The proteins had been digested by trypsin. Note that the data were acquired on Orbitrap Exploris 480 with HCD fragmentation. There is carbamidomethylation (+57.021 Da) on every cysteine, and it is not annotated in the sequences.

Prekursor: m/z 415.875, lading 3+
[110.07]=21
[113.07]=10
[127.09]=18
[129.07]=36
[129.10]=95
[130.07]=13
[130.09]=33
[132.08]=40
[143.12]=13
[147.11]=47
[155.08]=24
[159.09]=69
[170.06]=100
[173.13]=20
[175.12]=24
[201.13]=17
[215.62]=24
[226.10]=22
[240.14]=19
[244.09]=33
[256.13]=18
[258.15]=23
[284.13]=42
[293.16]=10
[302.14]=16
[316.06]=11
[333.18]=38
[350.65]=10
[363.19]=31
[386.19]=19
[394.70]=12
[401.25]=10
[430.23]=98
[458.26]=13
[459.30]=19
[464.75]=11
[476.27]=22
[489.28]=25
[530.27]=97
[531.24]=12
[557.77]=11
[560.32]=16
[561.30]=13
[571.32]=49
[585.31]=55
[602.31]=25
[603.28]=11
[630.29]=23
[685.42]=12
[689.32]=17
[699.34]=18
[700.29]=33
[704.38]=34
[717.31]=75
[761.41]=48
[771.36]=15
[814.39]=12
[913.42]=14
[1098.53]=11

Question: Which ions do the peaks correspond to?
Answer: {"y1-H2O": 129.10, "y2-NH3++": 130.07, "y1-NH3": 130.09, "y1": 147.11, "immonium W": 159.09, "y4++": 215.62, "y2-H2O": 258.15, "internal PGE": 284.13, "b4++": 302.14, "y3": 333.18, "b5-NH3++": 350.65, "y4": 430.23, "y8++": 464.75, "y9++": 530.27, "internal MREN": 531.24, "b4": 603.28, "a5": 689.32, "b5-NH3": 700.29, "b5": 717.31, "b7": 913.42}

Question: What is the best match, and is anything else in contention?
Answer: WMRENVPGEK
Est. probability: 0.99

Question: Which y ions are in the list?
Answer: y1, y3, y4, y8 and y9.

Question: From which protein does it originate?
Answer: SH3 domain binding glutamate rich protein (SH3BGR, G1KE21, Anolis carolinensis), residues 55 to 64 (shared; other genes: 1).

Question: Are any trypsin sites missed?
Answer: The sequence shows 1: after R3.

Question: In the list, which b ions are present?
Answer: b4, b5 and b7.